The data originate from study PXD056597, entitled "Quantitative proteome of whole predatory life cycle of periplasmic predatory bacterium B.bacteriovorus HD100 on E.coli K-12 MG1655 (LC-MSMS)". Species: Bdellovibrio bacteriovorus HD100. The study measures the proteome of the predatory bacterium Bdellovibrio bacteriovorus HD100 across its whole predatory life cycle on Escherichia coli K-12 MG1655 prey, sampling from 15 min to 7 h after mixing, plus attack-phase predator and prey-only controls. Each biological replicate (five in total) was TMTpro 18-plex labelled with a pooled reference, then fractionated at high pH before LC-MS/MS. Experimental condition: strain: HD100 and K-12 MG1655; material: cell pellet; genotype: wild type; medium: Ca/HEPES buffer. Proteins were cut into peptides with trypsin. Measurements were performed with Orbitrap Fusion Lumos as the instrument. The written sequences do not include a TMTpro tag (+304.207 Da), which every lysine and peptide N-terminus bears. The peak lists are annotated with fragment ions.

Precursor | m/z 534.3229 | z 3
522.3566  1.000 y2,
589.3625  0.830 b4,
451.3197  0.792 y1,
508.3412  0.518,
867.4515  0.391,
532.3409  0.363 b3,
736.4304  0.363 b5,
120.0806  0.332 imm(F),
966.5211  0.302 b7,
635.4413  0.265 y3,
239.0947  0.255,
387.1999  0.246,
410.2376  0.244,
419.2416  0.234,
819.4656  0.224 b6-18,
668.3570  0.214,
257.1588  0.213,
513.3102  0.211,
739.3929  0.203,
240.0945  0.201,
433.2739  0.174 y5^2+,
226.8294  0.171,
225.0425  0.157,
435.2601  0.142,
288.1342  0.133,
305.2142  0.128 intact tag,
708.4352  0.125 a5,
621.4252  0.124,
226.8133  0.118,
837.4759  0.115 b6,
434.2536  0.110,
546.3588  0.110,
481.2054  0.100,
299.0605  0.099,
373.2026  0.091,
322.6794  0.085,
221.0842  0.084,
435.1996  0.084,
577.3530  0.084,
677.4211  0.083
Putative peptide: GGLGFTEIAK, confident, 99%
Chemical formula: C61[13C]14H123N13[15N]4O20 | Calculated mass: 1599.9481 Da | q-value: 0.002 | Species: Bdellovibrio bacteriovorus